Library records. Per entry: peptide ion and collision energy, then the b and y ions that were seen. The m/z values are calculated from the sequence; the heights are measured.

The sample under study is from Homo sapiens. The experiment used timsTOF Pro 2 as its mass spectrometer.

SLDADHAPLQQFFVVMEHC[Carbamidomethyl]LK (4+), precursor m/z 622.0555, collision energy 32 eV
	mz[260.20] = 0.122 <y2>
	mz[420.23] = 0.578 <y3>
	mz[458.72] = 1.000 <y7++>
	mz[508.26] = 0.122 <y8++>
	mz[557.29] = 0.111 <y4>
	mz[581.79] = 0.244 <y9++>
	mz[655.33] = 0.267 <y10++>
	mz[686.33] = 0.467 <y5>
	mz[710.31] = 0.400 <b7>
	mz[807.36] = 0.311 <b8>
	mz[817.37] = 0.400 <y6>
	mz[916.44] = 0.833 <y7>
	mz[920.45] = 0.311 <b9>
	mz[1015.51] = 0.233 <y8>
	mz[1048.51] = 0.578 <b10>
	mz[1162.57] = 0.267 <y9>

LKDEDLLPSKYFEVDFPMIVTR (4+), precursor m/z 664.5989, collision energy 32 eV
	mz[276.17] = 0.143 <y2>
	mz[357.21] = 0.184 <b3>
	mz[358.71] = 0.395 <y6++>
	mz[375.24] = 0.238 <y3>
	mz[486.26] = 0.184 <b4>
	mz[488.32] = 0.564 <y4>
	mz[601.28] = 0.068 <b5>
	mz[619.36] = 0.422 <y5>
	mz[714.37] = 0.204 <b6>
	mz[716.41] = 1.000 <y6>
	mz[725.38] = 0.231 <b12++>
	mz[827.45] = 0.306 <b7>
	mz[863.48] = 0.170 <y7>
	mz[896.95] = 0.156 <b15++>
	mz[914.97] = 0.592 <y15++>
	mz[924.50] = 0.109 <b8>
	mz[970.49] = 0.286 <b16++>
	mz[978.51] = 0.272 <y8>
	mz[1077.58] = 0.082 <y9>
	mz[1206.62] = 0.150 <y10>
	mz[1207.60] = 0.313 <y20++>
	mz[1353.69] = 0.306 <y11>

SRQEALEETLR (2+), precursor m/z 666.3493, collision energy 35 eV
	mz[244.14] = 0.221 <b2>
	mz[389.25] = 0.505 <y3>
	mz[501.24] = 1.000 <b4>
	mz[518.29] = 0.853 <y4>
	mz[572.28] = 0.221 <b5>
	mz[647.34] = 0.253 <y5>
	mz[685.36] = 0.432 <b6>
	mz[760.42] = 0.347 <y6>
	mz[814.41] = 0.821 <b7>
	mz[831.46] = 0.495 <y7>
	mz[943.45] = 0.495 <b8>
	mz[1044.50] = 0.263 <b9>
	mz[1088.56] = 0.126 <y9>
	mz[1157.58] = 0.368 <b10>